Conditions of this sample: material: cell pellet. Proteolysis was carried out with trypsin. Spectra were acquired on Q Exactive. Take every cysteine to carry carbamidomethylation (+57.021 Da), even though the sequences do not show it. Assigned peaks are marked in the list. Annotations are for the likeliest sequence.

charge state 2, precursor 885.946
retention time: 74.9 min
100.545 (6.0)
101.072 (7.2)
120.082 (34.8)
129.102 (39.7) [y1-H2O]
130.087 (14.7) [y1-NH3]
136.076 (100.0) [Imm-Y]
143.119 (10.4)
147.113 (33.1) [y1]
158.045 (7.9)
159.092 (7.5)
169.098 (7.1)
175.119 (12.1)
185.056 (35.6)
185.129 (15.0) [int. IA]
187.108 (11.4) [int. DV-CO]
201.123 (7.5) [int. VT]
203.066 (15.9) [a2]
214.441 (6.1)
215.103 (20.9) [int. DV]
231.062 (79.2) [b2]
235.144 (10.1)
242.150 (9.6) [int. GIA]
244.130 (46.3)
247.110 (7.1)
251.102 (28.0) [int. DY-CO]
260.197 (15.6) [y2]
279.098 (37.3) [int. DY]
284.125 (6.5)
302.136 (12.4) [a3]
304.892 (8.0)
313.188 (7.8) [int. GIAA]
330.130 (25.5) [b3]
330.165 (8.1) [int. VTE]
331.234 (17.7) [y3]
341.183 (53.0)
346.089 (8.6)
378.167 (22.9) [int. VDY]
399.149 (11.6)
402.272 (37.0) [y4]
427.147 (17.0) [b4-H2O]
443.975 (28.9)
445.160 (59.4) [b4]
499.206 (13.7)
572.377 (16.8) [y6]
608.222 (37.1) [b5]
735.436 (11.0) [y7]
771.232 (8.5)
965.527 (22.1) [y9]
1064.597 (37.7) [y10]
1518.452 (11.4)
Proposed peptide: N[Deamidated]DVDYVVTEYGIAALK, 98%
Theoretical neutral mass: 1769.8723 Da
Cleavages seen: 12 of 15
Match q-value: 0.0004
Protein: 4-hydroxybutyrate CoA-transferase (HMPREF9195_01873, A0AA87NTL5)
Residues: 382-397
Neutral mass: 1769.877 Da
Order taken from the database: N1-D2, T8-E9, G11-I12